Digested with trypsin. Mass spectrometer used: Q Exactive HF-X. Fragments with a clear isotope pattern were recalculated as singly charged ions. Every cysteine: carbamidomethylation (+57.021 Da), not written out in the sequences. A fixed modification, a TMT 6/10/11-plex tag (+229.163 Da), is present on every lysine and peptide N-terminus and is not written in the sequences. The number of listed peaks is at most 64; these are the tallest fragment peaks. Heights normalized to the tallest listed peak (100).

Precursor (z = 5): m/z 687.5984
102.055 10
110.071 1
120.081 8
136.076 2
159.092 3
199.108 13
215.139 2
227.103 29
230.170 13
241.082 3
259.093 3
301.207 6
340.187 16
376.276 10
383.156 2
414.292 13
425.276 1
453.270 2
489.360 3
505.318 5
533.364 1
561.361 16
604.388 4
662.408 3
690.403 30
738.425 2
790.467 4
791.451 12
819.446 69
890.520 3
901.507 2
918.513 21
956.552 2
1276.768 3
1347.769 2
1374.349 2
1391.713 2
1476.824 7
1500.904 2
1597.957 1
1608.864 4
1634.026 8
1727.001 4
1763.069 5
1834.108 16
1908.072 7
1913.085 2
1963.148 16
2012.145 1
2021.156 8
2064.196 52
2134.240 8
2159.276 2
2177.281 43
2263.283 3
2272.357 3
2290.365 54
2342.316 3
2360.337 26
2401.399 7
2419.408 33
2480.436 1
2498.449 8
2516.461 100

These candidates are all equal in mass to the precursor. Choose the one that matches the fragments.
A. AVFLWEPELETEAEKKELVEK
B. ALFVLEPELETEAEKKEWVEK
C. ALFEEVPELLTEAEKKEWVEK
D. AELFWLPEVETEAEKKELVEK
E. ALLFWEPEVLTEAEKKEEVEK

ALFEEVPELLTEAEKKEWVEK (C). Matched b and y ion counts: 4 for A, 13 for B, 20 for C, 5 for D and 5 for E.

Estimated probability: 0.99
Peak assignments:
  102.06 immonium E
  120.08 immonium F
  159.09 immonium W
  199.11 internal-PE-28
  215.14 internal-LT
  227.10 internal-PE
  230.17 intact tag
  241.08 internal-EE-18
  259.09 internal-EE
  301.21 b1
  340.19 internal-PEL
  376.28 y1
  414.29 b2
  453.27 internal-PELL
  505.32 y2
  533.36 a3
  561.36 b3
  604.39 y3
  662.41 a4
  690.40 b4
  790.47 y4
  791.45 a5
  819.45 b5
  890.52 a6
  901.51 y5-18
  918.51 b6
  1276.77 y6
  1634.03 y7
  1763.07 y8
  1834.11 y9
  1963.15 y10
  2064.20 y11
  2159.28 y12-18
  2177.28 y12
  2272.36 y13-18
  2290.37 y13
  2401.40 y14-18
  2419.41 y14
  2498.45 b16-17
  2516.46 y15